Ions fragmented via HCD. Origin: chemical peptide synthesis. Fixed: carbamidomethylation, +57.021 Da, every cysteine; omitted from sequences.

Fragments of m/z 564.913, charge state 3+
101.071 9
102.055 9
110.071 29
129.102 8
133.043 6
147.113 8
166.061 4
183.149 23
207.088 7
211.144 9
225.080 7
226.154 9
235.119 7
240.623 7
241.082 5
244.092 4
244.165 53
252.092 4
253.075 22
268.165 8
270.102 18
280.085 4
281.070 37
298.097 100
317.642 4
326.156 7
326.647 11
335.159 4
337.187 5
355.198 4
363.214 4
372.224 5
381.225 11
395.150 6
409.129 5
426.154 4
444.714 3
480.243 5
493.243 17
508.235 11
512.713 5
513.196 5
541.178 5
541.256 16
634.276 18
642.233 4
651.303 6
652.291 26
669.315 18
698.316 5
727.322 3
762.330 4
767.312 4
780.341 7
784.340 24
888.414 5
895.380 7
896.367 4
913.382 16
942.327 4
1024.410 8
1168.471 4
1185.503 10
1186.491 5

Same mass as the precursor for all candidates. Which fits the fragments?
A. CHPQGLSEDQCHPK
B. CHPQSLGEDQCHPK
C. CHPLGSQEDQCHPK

C fits best.

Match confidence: confident
Fragment matches: 101.071: imm. Q, 102.055: imm. E, 110.071: imm. H, 129.102: y1-H2O, 133.043: a1, 147.113: y1, 183.149: PL-CO internal, 211.144: PL internal, 226.154: y2-H2O, 235.119: HP internal, 244.092: DQ internal, 244.165: y2, 268.165: PLG internal, 270.102: a2, 280.085: b2-H2O, 298.097: b2, 317.642: b6-H2O++, 326.647: b6++, 335.159: y5++, 355.198: PLGS internal, 363.214: y3-H2O, 381.225: y3, 395.150: b3, 426.154: QCH internal, 508.235: b4, 512.713: b9++, 541.178: DQCH internal, 541.256: y4, 634.276: b6-H2O, 652.291: b6, 669.315: y5, 698.316: y12++, 762.330: b7-H2O, 767.312: y6-NH3, 780.341: b7, 784.340: y6, 895.380: y7-H2O, 896.367: y7-NH3, 913.382: y7, 1024.410: b9, 1168.471: y10-NH3, 1185.503: y10